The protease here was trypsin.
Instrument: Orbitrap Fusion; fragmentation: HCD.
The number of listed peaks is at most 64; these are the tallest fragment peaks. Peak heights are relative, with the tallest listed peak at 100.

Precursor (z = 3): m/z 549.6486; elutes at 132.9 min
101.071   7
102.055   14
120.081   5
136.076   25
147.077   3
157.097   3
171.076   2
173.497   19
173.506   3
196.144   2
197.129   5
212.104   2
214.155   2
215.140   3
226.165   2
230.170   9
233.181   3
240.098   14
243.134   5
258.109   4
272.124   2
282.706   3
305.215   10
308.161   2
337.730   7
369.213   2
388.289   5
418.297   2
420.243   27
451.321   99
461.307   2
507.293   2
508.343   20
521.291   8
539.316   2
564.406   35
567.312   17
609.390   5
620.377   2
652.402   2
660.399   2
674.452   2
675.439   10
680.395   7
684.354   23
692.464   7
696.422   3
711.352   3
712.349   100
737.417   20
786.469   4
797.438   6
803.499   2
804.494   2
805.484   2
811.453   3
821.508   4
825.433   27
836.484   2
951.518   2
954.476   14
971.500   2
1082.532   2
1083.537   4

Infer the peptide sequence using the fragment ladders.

Precursor record: m/z 549.6486 | charge 3+ | neutral mass 1645.924 Da.

The y ions, taken from the C-terminus, build up from water plus a proton (19.018):
y1 451.321: +432.303 = K(+304.21)
y2 508.343: +57.022 = G
y3 609.390: +101.047 = T
y4 696.422: +87.032 = S
y5 811.453: +115.031 = D
Going from the last y ion to the whole peptide (MH+): 835.48 = an unresolved gap

Stepping through the b ions from the N-terminus, beginning from a proton (1.007):
b1 420.243: +419.236 = D with the terminal +304.21
b2 567.312: +147.069 = F
b3 680.395: +113.083 = L/I
b4 737.417: +57.022 = G
b5 836.484: +99.067 = V
b6 951.518: +115.034 = D

Matched to [+304.2071]-DFIGVDSTGK[+304.2071], 1645.917 Da calc. The masses do not tell L from I, so that choice is not read from the ladders.

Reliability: 0.99
Peaks accounted for: 120.081 is immonium F, 226.165 is y1^2, 272.124 is int. GVD, 305.215 is tag ion, 420.243 is b1, 451.321 is y1, 508.343 is y2, 539.316 is a2, 567.312 is b2, 609.390 is y3, 652.402 is a3, 680.395 is b3, 696.422 is y4, 737.417 is b4, 811.453 is y5, 836.484 is b5, 951.518 is b6
Probable co-eluting peptide: [+304.2071]-DEYIEQLK[+304.2071], 3+, precursor 549.31. Ions: 564.406 is y2, 692.464 is y3, 712.349 is b3, 821.508 is y4, 825.433 is b4, 954.476 is b5, 1082.532 is b6